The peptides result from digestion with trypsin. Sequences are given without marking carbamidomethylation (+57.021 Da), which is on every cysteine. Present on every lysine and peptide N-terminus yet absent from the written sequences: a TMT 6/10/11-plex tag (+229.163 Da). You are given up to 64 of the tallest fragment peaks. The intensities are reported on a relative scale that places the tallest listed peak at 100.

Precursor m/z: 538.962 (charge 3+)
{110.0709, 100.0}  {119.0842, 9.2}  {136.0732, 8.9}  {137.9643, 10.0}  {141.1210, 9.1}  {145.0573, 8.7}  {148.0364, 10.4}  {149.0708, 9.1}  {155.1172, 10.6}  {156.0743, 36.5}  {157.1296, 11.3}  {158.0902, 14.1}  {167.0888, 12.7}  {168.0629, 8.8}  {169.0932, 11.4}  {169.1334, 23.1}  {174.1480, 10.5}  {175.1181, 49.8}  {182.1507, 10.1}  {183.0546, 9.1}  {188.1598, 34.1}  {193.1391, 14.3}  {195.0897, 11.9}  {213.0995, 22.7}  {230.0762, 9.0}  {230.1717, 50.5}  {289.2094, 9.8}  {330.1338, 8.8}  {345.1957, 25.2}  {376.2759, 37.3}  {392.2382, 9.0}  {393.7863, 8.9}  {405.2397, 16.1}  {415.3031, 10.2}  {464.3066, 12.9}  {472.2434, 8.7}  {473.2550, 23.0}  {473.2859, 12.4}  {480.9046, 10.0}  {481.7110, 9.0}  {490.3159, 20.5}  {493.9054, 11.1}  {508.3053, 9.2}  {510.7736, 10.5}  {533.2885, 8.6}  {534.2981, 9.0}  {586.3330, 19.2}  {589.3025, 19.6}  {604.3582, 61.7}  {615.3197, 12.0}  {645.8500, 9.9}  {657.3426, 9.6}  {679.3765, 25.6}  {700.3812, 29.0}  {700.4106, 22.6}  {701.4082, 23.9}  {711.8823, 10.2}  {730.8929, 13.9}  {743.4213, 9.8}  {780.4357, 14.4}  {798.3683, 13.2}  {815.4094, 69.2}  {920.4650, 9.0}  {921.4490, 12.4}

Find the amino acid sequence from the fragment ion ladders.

The precursor, m/z 538.962 with charge state 3+, has neutral mass 1613.864 Da.

For the y series, read from the C-terminus and start from water plus a proton (19.018):
y1 376.2759: +357.2581 = K(+229.16)
y2 490.3159: +114.0400 = N
y3 604.3582: +114.0423 = N
Last y -> MH+ (whole peptide): 1010.51 = a stretch that the mass alone does not identify

b series (read from the N-terminus; start 1.007, a proton):
b1 345.1957: +344.1884 = D with the terminal +229.16
b2 473.2550: +128.0593 = Q
b3 586.3330: +113.0780 = L/I
b4 700.3812: +114.0482 = N
b5 815.4094: +115.0282 = D

The complement of y 604.3582 lies 196.11 from b 815.4094: a mass that would fit P + V

Partial sequence: DQLND<gap 196.11>NNK. L = Leu or Ile.

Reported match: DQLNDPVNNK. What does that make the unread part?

The gap of 196.11 is PV, calculated 196.121.
Calculated mass 1613.878 Da; observed 1613.864 Da.

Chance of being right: 99%
Assigned peaks: 376.2759 y1; 490.3159 y2; 604.3582 y3; 345.1957 b1; 473.2550 b2; 586.3330 b3; 700.3812 b4; 815.4094 b5; 473.2859 y2-NH3; 798.3683 b5-NH3; 533.2885 p-NH3³⁺; 230.1717 cleaved tag